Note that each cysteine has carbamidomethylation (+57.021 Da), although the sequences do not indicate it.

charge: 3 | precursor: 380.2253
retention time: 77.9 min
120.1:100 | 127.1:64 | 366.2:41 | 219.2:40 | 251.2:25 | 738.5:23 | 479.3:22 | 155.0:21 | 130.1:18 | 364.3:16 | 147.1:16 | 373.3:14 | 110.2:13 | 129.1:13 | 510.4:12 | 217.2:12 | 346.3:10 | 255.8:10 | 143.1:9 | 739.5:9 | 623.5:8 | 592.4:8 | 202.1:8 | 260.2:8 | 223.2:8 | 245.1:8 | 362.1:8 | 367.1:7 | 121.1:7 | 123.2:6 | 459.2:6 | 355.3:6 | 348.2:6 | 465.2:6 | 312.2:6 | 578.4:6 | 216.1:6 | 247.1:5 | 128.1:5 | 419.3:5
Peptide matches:
  GPFVDLHLLK: very high
Calculated mass: 1137.6546 Da; Share of listed intensity explained: 53%; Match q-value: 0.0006; Neutral mass: 1137.654 Da; Order not shown by the fragments: G1-P2
Assigned peaks: 147.1 y1, 260.2 y2, 373.3 y3, 510.4 y4, 255.8 y4²⁺, 623.5 y5, 312.2 y5²⁺, 738.5 y6, 419.3 y7²⁺, 155.0 b2, 129.1 y1-H2O, 130.1 y1-NH3, 127.1 a2, 120.1 F immonium, 739.5 y6 iso1

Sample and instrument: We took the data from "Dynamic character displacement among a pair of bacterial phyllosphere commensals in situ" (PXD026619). Organisms in this study: Rhizobium sp. Leaf68 and Sphingomonas sp. Leaf257. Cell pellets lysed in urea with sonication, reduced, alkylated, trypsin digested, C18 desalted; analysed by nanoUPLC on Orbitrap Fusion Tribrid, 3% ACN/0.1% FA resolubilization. Digested with trypsin. Acquisition details: instrument Orbitrap Fusion, fragmentation HCD. Low-resolution MS/MS; allow 0.5 m/z on fragment masses.